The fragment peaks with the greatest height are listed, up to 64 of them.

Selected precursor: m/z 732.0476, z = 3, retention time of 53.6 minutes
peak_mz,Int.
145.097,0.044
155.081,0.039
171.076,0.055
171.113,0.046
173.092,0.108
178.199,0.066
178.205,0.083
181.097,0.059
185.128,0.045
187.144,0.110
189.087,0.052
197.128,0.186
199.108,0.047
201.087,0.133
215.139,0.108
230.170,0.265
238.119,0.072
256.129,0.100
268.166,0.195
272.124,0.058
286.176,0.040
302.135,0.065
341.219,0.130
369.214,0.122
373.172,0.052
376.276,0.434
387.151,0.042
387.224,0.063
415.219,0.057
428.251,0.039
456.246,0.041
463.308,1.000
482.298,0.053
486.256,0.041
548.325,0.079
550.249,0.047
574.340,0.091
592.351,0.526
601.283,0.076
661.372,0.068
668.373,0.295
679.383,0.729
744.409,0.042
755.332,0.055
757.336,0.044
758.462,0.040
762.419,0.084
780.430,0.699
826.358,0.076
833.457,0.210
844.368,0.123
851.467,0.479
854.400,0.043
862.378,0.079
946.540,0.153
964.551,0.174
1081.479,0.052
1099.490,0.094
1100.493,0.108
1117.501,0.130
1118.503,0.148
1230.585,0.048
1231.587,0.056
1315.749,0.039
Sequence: LTAEADSSSPTGILATSESK(+229.16) [very strong]
Calculated mass: 2193.1215 Da; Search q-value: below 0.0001; Source protein: Shootin-1 (Shtn1, Q8K2Q9); Position in protein: 486-505; Organism: Mus musculus; Observed mass: 2193.121 Da; Order not fixed by the main ion series: L1-T2, P10-G12
Matched peaks: int(TA-CO) = 145.097 | int(TA-H2O) = 155.081 | int(TS-H2O) = 171.076 | int(GI) = 171.113 | int(TA) = 173.092 | int(PT-H2O) = 181.097 | int(LA) = 185.128 | a_2+ = 187.144 | int(TS) = 189.087 | b_2-H2O+ = 197.128 | int(PT) = 199.108 | int(AE) = 201.087 | b_2+ = 215.139 | intact tag = 230.170 | int(PTG-H2O) = 238.119 | int(PTG) = 256.129 | b_3-H2O+ = 268.166 | int(AEA) = 272.124 | b_3+ = 286.176 | int(TAE) = 302.135 | int(PTGI) = 369.214 | int(TAEA) = 373.172 | y_1+ = 376.276 | int(AEAD) = 387.151 | a_4+ = 387.224 | b_4+ = 415.219 | y_2+ = 463.308 | int(PTGIL) = 482.298 | b_5+ = 486.256 | y_3-H2O+ = 574.340 | y_3+ = 592.351 | b_6+ = 601.283 | y_4-H2O+ = 661.372 | y_4+ = 679.383 | b_8-H2O+ = 757.336 | y_5-H2O+ = 762.419 | y_5+ = 780.430 | y_6-H2O+ = 833.457 | b_9-H2O+ = 844.368 | y_6+ = 851.467 | b_9+ = 862.378 | y_7-H2O+ = 946.540 | y_7+ = 964.551 | b_12-H2O+ = 1099.490 | b_12-H2O+ isotope = 1100.493 | b_12+ = 1117.501 | b_12+ isotope = 1118.503 | b_13+ = 1230.585 | b_13+ isotope = 1231.587

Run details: The specimen is from Mus musculus. The sample: run type: fraction series; material: liver; genotype: Hlcs floxed; time: 24 h fasted; tmt mix: eGFP-injected control and iCre-injected Hlcs liver knockout; fraction: 22. Enzymatic digestion was performed using trypsin. MS instrument: Orbitrap Fusion Lumos | fragmentation: HCD.